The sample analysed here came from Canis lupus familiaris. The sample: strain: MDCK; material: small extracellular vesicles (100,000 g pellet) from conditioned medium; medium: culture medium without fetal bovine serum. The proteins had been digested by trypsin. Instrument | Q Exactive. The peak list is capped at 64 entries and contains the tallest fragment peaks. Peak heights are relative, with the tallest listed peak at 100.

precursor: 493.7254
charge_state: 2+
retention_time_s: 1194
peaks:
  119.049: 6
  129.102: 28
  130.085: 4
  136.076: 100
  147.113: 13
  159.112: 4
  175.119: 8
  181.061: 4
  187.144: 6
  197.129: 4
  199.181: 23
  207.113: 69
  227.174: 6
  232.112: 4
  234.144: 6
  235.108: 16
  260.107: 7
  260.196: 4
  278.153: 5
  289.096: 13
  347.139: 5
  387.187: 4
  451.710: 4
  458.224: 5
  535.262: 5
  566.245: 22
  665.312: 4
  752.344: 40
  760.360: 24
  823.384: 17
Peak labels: 147.11: y1, 278.15: y2, 566.25: y4, 665.31: y5, 752.34: y6, 823.38: y7, 235.11: b2, 129.10: y1-H2O, 130.09: y1-NH3, 207.11: a2, 232.11: VC(cam)-CO internal, 260.11: VC(cam) internal, 289.10: C(cam)Q internal, 347.14: SVC(cam) internal, 136.08: imm Y
Proposed peptide: YASVC(cam)QMK (99%)
PTMs: carbamidomethylation on C5
Molecular formula: C41H67N11O13S2
Monoisotopic mass: 985.4361 Da
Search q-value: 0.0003
Protein's organism: Canis lupus